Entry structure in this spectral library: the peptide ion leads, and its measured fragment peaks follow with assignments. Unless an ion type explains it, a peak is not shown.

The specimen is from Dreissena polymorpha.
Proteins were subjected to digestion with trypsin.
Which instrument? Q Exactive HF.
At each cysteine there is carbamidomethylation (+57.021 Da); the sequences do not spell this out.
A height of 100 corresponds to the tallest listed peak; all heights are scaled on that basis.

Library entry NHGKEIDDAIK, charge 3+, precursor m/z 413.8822
86.097;84% "immonium L/I"
101.108;4% "immonium K"
102.055;8% "immonium E"
110.072;38% "immonium H"
129.102;100% "y1-18"
130.086;40% "y1-17"
147.113;46% "y1"
235.081;20% "b2-17"
252.108;20% "b2"
260.197;3% "y2"
292.104;3% "b3-17"
302.098;15% "internal DDA"
331.234;5% "y3"
397.691;3% "b7^2"
437.226;3% "b4"
446.262;3% "y4"
548.262;3% "b5-18"
561.286;14% "y5"
Confidence in the match: 0.99

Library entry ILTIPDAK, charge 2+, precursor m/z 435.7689
70.066;15% "immonium P"
84.081;11% "immonium K-17"
86.097;100% "immonium L/I"
129.102;14% "y1-18"
130.087;4% "y1-17"
147.113;6% "y1"
187.145;5% "internal LT-28"
197.129;2% "internal LT-18"
199.181;21% "a2"
200.140;1% "y2-18"
213.087;4% "internal PD"
215.139;4% "internal LT"
218.150;21% "y2"
227.176;6% "b2"
284.124;7% "internal PDA"
310.213;2% "b3-18"
333.177;1% "y3"
412.217;2% "y4-18"
430.230;36% "y4"
543.313;1% "y5"
644.360;5% "y6"
Confidence in the match: 0.99